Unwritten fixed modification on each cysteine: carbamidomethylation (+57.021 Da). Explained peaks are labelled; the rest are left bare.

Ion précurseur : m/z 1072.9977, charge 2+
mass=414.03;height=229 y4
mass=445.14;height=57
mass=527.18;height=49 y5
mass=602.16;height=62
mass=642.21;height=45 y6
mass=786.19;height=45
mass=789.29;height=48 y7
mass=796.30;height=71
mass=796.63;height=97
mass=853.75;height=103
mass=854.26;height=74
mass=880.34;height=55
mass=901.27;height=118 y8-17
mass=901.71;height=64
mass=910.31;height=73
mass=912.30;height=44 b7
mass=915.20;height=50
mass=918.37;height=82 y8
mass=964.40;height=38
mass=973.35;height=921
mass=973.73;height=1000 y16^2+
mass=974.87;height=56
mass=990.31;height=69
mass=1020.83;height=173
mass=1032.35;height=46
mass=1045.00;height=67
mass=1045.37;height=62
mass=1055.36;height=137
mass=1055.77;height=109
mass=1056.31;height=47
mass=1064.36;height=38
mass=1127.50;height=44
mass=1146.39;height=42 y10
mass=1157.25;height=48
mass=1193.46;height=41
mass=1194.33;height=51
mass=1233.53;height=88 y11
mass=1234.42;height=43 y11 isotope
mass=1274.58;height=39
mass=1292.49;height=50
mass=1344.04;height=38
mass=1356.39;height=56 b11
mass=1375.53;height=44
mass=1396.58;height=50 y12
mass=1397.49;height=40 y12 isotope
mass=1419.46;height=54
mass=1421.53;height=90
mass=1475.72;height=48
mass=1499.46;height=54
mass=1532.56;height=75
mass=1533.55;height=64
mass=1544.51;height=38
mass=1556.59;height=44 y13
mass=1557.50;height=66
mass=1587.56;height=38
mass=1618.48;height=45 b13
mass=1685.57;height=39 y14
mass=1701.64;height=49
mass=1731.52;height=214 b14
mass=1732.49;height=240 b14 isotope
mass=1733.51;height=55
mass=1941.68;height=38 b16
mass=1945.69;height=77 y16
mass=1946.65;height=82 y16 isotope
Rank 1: AQPYECYSDLEFDIPIGK
Confidence: 99%
Other candidates: nothing close
Modifications: only the fixed ones | Elemental formula: C97H141N21O32S | Backbone bonds with an ion: 12 of 17 | Measured neutral mass: 2143.981 Da | Order taken from the database: A1-Q2, P3-Y4, D9-L10, P15-I16, G17-K18

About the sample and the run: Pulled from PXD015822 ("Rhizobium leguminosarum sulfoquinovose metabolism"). Organism: Rhizobium cf. leguminosarum. Sample conditions: material: whole cell lysate; treatment: sulfoquinovose. Enzymatic digestion was performed using trypsin. Peptides were fragmented with CID and the spectra were recorded on LTQ Orbitrap Elite. MS2 resolution: low (0.5 m/z tolerance).